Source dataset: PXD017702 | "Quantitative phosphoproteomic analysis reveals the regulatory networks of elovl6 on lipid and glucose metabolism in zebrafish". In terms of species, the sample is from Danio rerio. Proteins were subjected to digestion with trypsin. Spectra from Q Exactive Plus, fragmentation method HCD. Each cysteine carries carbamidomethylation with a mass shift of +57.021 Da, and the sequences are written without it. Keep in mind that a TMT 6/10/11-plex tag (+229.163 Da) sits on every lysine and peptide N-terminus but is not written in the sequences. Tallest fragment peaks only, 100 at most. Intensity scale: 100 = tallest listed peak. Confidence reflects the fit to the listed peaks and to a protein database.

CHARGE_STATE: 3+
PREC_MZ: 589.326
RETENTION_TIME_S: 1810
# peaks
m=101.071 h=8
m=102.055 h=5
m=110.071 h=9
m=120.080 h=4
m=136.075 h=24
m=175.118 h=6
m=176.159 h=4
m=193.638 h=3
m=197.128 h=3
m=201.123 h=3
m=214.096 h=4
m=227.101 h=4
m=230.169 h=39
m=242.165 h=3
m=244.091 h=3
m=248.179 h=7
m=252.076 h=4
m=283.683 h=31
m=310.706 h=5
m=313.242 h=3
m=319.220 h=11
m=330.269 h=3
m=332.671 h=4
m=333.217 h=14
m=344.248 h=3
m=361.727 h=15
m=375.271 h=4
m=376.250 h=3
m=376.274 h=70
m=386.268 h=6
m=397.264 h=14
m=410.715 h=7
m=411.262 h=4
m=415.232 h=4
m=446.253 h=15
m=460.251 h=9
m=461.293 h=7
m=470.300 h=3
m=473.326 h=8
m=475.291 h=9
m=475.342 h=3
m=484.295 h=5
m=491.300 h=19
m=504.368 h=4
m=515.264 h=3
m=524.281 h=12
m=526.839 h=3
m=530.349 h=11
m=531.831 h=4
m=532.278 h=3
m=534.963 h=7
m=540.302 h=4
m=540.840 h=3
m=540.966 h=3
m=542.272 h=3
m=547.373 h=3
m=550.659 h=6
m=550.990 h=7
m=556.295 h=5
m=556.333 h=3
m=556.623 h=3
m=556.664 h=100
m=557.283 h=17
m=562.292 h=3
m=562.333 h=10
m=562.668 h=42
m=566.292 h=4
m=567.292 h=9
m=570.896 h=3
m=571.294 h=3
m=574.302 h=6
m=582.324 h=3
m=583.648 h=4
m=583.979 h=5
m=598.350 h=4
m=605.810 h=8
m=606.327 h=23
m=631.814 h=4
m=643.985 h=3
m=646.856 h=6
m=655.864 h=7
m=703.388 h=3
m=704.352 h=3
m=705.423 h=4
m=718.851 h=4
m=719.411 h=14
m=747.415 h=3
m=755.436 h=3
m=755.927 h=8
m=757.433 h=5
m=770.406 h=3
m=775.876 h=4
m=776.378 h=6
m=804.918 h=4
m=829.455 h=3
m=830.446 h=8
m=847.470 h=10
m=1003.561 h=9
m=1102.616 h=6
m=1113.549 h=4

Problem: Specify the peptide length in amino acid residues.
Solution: 11 residues.

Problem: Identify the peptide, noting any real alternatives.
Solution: RPT[Phospho]VGVQLDDK (very high)

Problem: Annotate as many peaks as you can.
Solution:
556.664	prec-H3PO4 3+
376.274	y1
230.169	whole tag
283.683	b3-H3PO4 2+
606.327	y3
491.300	y2
361.727	b5-H3PO4 2+
719.411	y4
333.217	b4-H3PO4 2+
524.281	b7 2+
847.470	y5
1003.561	y7
475.291	b7-H3PO4 2+
460.251	b6 2+
830.446	y5-NH3
101.071	imm Q
410.715	b5 2+
386.268	b1
1102.616	y8
646.856	b10-H3PO4 2+
583.979	prec-NH3 3+ 13C
583.648	prec-NH3 3+
415.232	y5-H2O 2+
531.831	b8-H3PO4 2+
332.671	b3 2+
411.262	b6-H3PO4 2+
242.165	b2 2+
829.455	y5-H2O
193.638	b1 2+

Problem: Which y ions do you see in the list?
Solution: y1, y2, y3, y4, y5, y7 and y8.